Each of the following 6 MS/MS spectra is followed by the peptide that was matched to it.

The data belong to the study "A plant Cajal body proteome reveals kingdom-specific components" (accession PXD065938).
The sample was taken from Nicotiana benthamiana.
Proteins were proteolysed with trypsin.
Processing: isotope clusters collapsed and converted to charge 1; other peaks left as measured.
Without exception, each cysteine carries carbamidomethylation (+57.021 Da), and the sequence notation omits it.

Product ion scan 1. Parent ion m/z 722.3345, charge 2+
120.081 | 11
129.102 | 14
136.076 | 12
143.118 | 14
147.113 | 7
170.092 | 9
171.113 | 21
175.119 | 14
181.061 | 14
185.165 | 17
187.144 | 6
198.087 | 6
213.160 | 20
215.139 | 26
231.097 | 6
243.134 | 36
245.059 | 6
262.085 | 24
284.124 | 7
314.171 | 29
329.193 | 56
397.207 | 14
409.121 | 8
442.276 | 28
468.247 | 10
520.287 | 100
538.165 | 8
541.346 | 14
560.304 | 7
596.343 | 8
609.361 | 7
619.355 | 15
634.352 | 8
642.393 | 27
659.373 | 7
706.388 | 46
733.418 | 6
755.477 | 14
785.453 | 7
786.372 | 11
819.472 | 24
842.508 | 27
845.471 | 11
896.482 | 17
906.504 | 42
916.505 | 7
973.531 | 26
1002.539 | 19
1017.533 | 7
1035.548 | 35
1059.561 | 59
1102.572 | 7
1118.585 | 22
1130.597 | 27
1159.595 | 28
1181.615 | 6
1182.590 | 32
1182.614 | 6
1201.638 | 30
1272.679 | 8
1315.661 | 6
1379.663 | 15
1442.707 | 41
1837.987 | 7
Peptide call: NM(ox)M(ox)ESLSVPTFR (0.99)
Identified fragments:
120.081 | 11 = imm(F)
129.102 | 14 = unassigned
136.076 | 12 = unassigned
143.118 | 14 = unassigned
147.113 | 7 = unassigned
170.092 | 9 = unassigned
171.113 | 21 = unassigned
175.119 | 14 = y1
181.061 | 14 = unassigned
185.165 | 17 = unassigned
187.144 | 6 = unassigned
198.087 | 6 = b2-CH4SO
213.160 | 20 = unassigned
215.139 | 26 = unassigned
231.097 | 6 = unassigned
243.134 | 36 = unassigned
245.059 | 6 = b2-NH3
262.085 | 24 = b2
284.124 | 7 = unassigned
314.171 | 29 = unassigned
329.193 | 56 = unassigned
397.207 | 14 = unassigned
409.121 | 8 = b3
442.276 | 28 = unassigned
468.247 | 10 = unassigned
520.287 | 100 = y4
538.165 | 8 = b4
541.346 | 14 = unassigned
560.304 | 7 = unassigned
596.343 | 8 = unassigned
609.361 | 7 = unassigned
619.355 | 15 = y5
634.352 | 8 = unassigned
642.393 | 27 = unassigned
659.373 | 7 = unassigned
706.388 | 46 = y6
733.418 | 6 = unassigned
755.477 | 14 = unassigned
785.453 | 7 = unassigned
786.372 | 11 = unassigned
819.472 | 24 = y7
842.508 | 27 = unassigned
845.471 | 11 = unassigned
896.482 | 17 = unassigned
906.504 | 42 = y8
916.505 | 7 = unassigned
973.531 | 26 = unassigned
1002.539 | 19 = unassigned
1017.533 | 7 = y9-H2O
1035.548 | 35 = y9
1059.561 | 59 = unassigned
1102.572 | 7 = unassigned
1118.585 | 22 = y10-CH4SO
1130.597 | 27 = unassigned
1159.595 | 28 = unassigned
1181.615 | 6 = unassigned
1182.590 | 32 = y10
1182.614 | 6 = unassigned
1201.638 | 30 = unassigned
1272.679 | 8 = unassigned
1315.661 | 6 = unassigned
1379.663 | 15 = unassigned
1442.707 | 41 = unassigned
1837.987 | 7 = unassigned

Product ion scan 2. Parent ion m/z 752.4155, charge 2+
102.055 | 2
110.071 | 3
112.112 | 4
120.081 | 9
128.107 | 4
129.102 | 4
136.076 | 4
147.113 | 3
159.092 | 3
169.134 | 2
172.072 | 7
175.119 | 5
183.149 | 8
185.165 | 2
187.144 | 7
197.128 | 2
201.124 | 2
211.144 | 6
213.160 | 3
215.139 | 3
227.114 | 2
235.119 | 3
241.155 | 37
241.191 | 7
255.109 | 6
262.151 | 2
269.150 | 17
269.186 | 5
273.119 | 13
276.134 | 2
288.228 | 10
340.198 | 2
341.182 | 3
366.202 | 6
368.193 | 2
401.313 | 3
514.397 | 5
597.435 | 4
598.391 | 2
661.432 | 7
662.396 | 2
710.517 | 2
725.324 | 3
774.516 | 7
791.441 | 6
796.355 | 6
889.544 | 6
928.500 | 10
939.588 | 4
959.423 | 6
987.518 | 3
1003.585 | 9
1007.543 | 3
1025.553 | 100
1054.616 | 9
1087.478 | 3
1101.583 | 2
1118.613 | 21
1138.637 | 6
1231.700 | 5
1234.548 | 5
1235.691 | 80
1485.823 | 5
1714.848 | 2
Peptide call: TGNLAQKNPTFKGK (0.90)
Identified fragments:
102.055 | 2 = unassigned
110.071 | 3 = unassigned
112.112 | 4 = unassigned
120.081 | 9 = imm(F)
128.107 | 4 = unassigned
129.102 | 4 = y1-H2O
136.076 | 4 = unassigned
147.113 | 3 = y1
159.092 | 3 = unassigned
169.134 | 2 = unassigned
172.072 | 7 = unassigned
175.119 | 5 = unassigned
183.149 | 8 = unassigned
185.165 | 2 = unassigned
187.144 | 7 = unassigned
197.128 | 2 = unassigned
201.124 | 2 = unassigned
211.144 | 6 = unassigned
213.160 | 3 = unassigned
215.139 | 3 = unassigned
227.114 | 2 = unassigned
235.119 | 3 = unassigned
241.155 | 37 = unassigned
241.191 | 7 = unassigned
255.109 | 6 = b3-H2O
262.151 | 2 = unassigned
269.150 | 17 = unassigned
269.186 | 5 = unassigned
273.119 | 13 = b3
276.134 | 2 = unassigned
288.228 | 10 = unassigned
340.198 | 2 = internal KNP
341.182 | 3 = unassigned
366.202 | 6 = unassigned
368.193 | 2 = b4-H2O
401.313 | 3 = unassigned
514.397 | 5 = unassigned
597.435 | 4 = unassigned
598.391 | 2 = unassigned
661.432 | 7 = unassigned
662.396 | 2 = unassigned
710.517 | 2 = unassigned
725.324 | 3 = unassigned
774.516 | 7 = unassigned
791.441 | 6 = y7
796.355 | 6 = unassigned
889.544 | 6 = unassigned
928.500 | 10 = unassigned
939.588 | 4 = unassigned
959.423 | 6 = unassigned
987.518 | 3 = unassigned
1003.585 | 9 = unassigned
1007.543 | 3 = b10-H2O
1025.553 | 100 = b10
1054.616 | 9 = unassigned
1087.478 | 3 = unassigned
1101.583 | 2 = unassigned
1118.613 | 21 = y10
1138.637 | 6 = unassigned
1231.700 | 5 = y11
1234.548 | 5 = unassigned
1235.691 | 80 = unassigned
1485.823 | 5 = unassigned
1714.848 | 2 = unassigned

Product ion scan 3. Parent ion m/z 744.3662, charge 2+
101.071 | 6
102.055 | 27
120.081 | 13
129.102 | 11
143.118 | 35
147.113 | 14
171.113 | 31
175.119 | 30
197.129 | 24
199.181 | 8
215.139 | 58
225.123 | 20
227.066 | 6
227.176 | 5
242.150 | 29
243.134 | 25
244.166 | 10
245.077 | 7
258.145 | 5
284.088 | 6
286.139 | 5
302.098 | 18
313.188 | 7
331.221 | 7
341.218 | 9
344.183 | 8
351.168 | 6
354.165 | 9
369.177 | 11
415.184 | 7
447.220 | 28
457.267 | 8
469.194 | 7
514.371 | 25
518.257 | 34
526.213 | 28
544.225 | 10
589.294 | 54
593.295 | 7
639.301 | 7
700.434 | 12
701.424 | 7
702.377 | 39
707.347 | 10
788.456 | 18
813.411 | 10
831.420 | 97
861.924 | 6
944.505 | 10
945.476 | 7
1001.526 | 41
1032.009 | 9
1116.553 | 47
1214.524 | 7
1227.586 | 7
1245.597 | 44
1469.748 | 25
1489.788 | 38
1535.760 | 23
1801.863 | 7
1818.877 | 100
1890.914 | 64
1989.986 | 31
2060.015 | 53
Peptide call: ELEDGIELAAGNEK (0.99)
Identified fragments:
101.071 | 6 = unassigned
102.055 | 27 = a1
120.081 | 13 = unassigned
129.102 | 11 = y1-H2O
143.118 | 35 = internal GI-CO
147.113 | 14 = y1
171.113 | 31 = internal GI
175.119 | 30 = unassigned
197.129 | 24 = unassigned
199.181 | 8 = unassigned
215.139 | 58 = a2
225.123 | 20 = b2-H2O
227.066 | 6 = internal ED-H2O
227.176 | 5 = unassigned
242.150 | 29 = unassigned
243.134 | 25 = b2
244.166 | 10 = unassigned
245.077 | 7 = internal ED
258.145 | 5 = y2-H2O
284.088 | 6 = internal EDG-H2O
286.139 | 5 = internal DGI
302.098 | 18 = internal EDG
313.188 | 7 = internal LAAG
331.221 | 7 = unassigned
341.218 | 9 = unassigned
344.183 | 8 = a3
351.168 | 6 = unassigned
354.165 | 9 = b3-H2O
369.177 | 11 = unassigned
415.184 | 7 = internal LEDG
447.220 | 28 = y4
457.267 | 8 = unassigned
469.194 | 7 = b4-H2O
514.371 | 25 = unassigned
518.257 | 34 = y5
526.213 | 28 = b5-H2O
544.225 | 10 = b5
589.294 | 54 = y6
593.295 | 7 = unassigned
639.301 | 7 = b6-H2O
700.434 | 12 = unassigned
701.424 | 7 = unassigned
702.377 | 39 = y7
707.347 | 10 = unassigned
788.456 | 18 = unassigned
813.411 | 10 = y8-H2O
831.420 | 97 = y8
861.924 | 6 = unassigned
944.505 | 10 = y9
945.476 | 7 = unassigned
1001.526 | 41 = y10
1032.009 | 9 = unassigned
1116.553 | 47 = y11
1214.524 | 7 = unassigned
1227.586 | 7 = y12-H2O
1245.597 | 44 = y12
1469.748 | 25 = unassigned
1489.788 | 38 = unassigned
1535.760 | 23 = unassigned
1801.863 | 7 = unassigned
1818.877 | 100 = unassigned
1890.914 | 64 = unassigned
1989.986 | 31 = unassigned
2060.015 | 53 = unassigned

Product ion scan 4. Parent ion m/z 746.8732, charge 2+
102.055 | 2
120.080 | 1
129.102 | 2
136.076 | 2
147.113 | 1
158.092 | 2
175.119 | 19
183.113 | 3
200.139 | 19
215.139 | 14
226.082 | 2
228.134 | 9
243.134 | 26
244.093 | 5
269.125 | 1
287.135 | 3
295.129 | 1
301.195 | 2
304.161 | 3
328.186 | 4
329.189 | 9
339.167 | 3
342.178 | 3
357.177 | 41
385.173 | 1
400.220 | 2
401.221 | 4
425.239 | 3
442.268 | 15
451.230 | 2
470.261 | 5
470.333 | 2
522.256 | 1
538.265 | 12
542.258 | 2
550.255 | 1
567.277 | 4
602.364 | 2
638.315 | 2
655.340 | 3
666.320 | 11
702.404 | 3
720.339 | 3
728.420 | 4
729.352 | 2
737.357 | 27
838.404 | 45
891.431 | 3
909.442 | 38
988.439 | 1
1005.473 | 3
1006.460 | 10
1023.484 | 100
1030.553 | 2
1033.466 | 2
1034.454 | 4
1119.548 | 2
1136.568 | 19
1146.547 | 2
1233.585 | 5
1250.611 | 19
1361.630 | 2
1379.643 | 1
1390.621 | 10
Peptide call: LENINATAQSFER (0.99)
Identified fragments:
102.055 | 2 = imm(E)
120.080 | 1 = imm(F)
129.102 | 2 = unassigned
136.076 | 2 = unassigned
147.113 | 1 = unassigned
158.092 | 2 = y1-NH3
175.119 | 19 = y1
183.113 | 3 = unassigned
200.139 | 19 = internal NI-CO
215.139 | 14 = a2
226.082 | 2 = internal EN-H2O
228.134 | 9 = internal NI
243.134 | 26 = b2
244.093 | 5 = internal EN
269.125 | 1 = unassigned
287.135 | 3 = y2-NH3
295.129 | 1 = unassigned
301.195 | 2 = unassigned
304.161 | 3 = y2
328.186 | 4 = unassigned
329.189 | 9 = unassigned
339.167 | 3 = b3-H2O
342.178 | 3 = internal NIN
357.177 | 41 = b3
385.173 | 1 = unassigned
400.220 | 2 = internal INAT
401.221 | 4 = unassigned
425.239 | 3 = unassigned
442.268 | 15 = a4
451.230 | 2 = y3
470.261 | 5 = b4
470.333 | 2 = unassigned
522.256 | 1 = unassigned
538.265 | 12 = y4
542.258 | 2 = unassigned
550.255 | 1 = unassigned
567.277 | 4 = b5-NH3
602.364 | 2 = unassigned
638.315 | 2 = b6-NH3
655.340 | 3 = b6
666.320 | 11 = y5
702.404 | 3 = unassigned
720.339 | 3 = unassigned
728.420 | 4 = unassigned
729.352 | 2 = unassigned
737.357 | 27 = y6
838.404 | 45 = y7
891.431 | 3 = y8-H2O
909.442 | 38 = y8
988.439 | 1 = unassigned
1005.473 | 3 = y9-H2O
1006.460 | 10 = y9-NH3
1023.484 | 100 = y9
1030.553 | 2 = unassigned
1033.466 | 2 = unassigned
1034.454 | 4 = unassigned
1119.548 | 2 = y10-NH3
1136.568 | 19 = y10
1146.547 | 2 = unassigned
1233.585 | 5 = y11-NH3
1250.611 | 19 = y11
1361.630 | 2 = unassigned
1379.643 | 1 = y12
1390.621 | 10 = unassigned

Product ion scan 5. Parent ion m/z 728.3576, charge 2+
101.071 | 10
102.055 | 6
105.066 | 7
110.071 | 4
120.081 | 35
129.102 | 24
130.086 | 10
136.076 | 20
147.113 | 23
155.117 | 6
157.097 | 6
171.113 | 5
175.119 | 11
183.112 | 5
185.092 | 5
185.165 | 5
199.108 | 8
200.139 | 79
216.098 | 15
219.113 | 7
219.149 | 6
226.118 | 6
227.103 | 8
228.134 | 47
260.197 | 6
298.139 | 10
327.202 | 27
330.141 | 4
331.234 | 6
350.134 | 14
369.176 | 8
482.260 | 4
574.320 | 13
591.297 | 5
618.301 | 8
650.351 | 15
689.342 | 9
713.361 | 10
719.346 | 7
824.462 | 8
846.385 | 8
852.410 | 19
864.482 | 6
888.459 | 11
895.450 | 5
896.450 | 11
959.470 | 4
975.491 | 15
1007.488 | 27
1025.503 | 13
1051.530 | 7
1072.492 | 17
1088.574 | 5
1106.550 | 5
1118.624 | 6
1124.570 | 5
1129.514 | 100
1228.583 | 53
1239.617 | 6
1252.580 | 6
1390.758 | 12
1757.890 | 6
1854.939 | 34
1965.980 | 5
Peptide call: NLVGGYYDAGDAIK (0.99)
Identified fragments:
101.071 | 10 = unassigned
102.055 | 6 = unassigned
105.066 | 7 = unassigned
110.071 | 4 = unassigned
120.081 | 35 = unassigned
129.102 | 24 = y1-H2O
130.086 | 10 = y1-NH3
136.076 | 20 = imm(Y)
147.113 | 23 = y1
155.117 | 6 = unassigned
157.097 | 6 = internal VG
171.113 | 5 = unassigned
175.119 | 11 = unassigned
183.112 | 5 = unassigned
185.092 | 5 = unassigned
185.165 | 5 = unassigned
199.108 | 8 = unassigned
200.139 | 79 = a2
216.098 | 15 = unassigned
219.113 | 7 = unassigned
219.149 | 6 = unassigned
226.118 | 6 = unassigned
227.103 | 8 = unassigned
228.134 | 47 = b2
260.197 | 6 = y2
298.139 | 10 = unassigned
327.202 | 27 = b3
330.141 | 4 = unassigned
331.234 | 6 = y3
350.134 | 14 = internal YDA
369.176 | 8 = unassigned
482.260 | 4 = unassigned
574.320 | 13 = y6
591.297 | 5 = unassigned
618.301 | 8 = unassigned
650.351 | 15 = unassigned
689.342 | 9 = y7
713.361 | 10 = unassigned
719.346 | 7 = prec-H2O²⁺
824.462 | 8 = unassigned
846.385 | 8 = unassigned
852.410 | 19 = y8
864.482 | 6 = unassigned
888.459 | 11 = unassigned
895.450 | 5 = unassigned
896.450 | 11 = unassigned
959.470 | 4 = unassigned
975.491 | 15 = unassigned
1007.488 | 27 = unassigned
1025.503 | 13 = unassigned
1051.530 | 7 = unassigned
1072.492 | 17 = y10
1088.574 | 5 = unassigned
1106.550 | 5 = unassigned
1118.624 | 6 = unassigned
1124.570 | 5 = unassigned
1129.514 | 100 = y11
1228.583 | 53 = y12
1239.617 | 6 = unassigned
1252.580 | 6 = unassigned
1390.758 | 12 = unassigned
1757.890 | 6 = unassigned
1854.939 | 34 = unassigned
1965.980 | 5 = unassigned

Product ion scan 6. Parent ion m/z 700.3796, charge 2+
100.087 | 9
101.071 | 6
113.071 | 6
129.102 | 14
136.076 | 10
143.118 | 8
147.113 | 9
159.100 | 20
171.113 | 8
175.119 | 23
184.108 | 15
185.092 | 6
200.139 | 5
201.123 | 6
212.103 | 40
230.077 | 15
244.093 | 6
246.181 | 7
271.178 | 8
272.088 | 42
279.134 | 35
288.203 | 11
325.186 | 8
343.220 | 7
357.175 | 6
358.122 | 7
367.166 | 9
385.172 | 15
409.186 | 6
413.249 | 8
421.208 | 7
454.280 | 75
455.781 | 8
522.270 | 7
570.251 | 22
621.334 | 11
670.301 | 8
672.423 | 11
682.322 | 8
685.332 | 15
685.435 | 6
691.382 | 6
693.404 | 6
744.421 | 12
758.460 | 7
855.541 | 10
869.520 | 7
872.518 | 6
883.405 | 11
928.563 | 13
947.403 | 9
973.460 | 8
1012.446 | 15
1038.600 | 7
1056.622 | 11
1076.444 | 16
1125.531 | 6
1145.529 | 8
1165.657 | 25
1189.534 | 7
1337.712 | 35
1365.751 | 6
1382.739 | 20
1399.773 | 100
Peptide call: GLENNKDVIELR (0.90)
Identified fragments:
100.087 | 9 = unassigned
101.071 | 6 = unassigned
113.071 | 6 = unassigned
129.102 | 14 = unassigned
136.076 | 10 = unassigned
143.118 | 8 = a2
147.113 | 9 = unassigned
159.100 | 20 = unassigned
171.113 | 8 = b2
175.119 | 23 = y1
184.108 | 15 = unassigned
185.092 | 6 = unassigned
200.139 | 5 = unassigned
201.123 | 6 = unassigned
212.103 | 40 = unassigned
230.077 | 15 = unassigned
244.093 | 6 = unassigned
246.181 | 7 = unassigned
271.178 | 8 = y2-NH3
272.088 | 42 = unassigned
279.134 | 35 = unassigned
288.203 | 11 = y2
325.186 | 8 = unassigned
343.220 | 7 = unassigned
357.175 | 6 = unassigned
358.122 | 7 = unassigned
367.166 | 9 = unassigned
385.172 | 15 = unassigned
409.186 | 6 = unassigned
413.249 | 8 = unassigned
421.208 | 7 = unassigned
454.280 | 75 = unassigned
455.781 | 8 = unassigned
522.270 | 7 = unassigned
570.251 | 22 = unassigned
621.334 | 11 = unassigned
670.301 | 8 = unassigned
672.423 | 11 = unassigned
682.322 | 8 = unassigned
685.332 | 15 = unassigned
685.435 | 6 = unassigned
691.382 | 6 = unassigned
693.404 | 6 = unassigned
744.421 | 12 = y6
758.460 | 7 = unassigned
855.541 | 10 = unassigned
869.520 | 7 = unassigned
872.518 | 6 = y7
883.405 | 11 = unassigned
928.563 | 13 = unassigned
947.403 | 9 = unassigned
973.460 | 8 = unassigned
1012.446 | 15 = unassigned
1038.600 | 7 = unassigned
1056.622 | 11 = unassigned
1076.444 | 16 = unassigned
1125.531 | 6 = unassigned
1145.529 | 8 = unassigned
1165.657 | 25 = unassigned
1189.534 | 7 = unassigned
1337.712 | 35 = unassigned
1365.751 | 6 = unassigned
1382.739 | 20 = unassigned
1399.773 | 100 = unassigned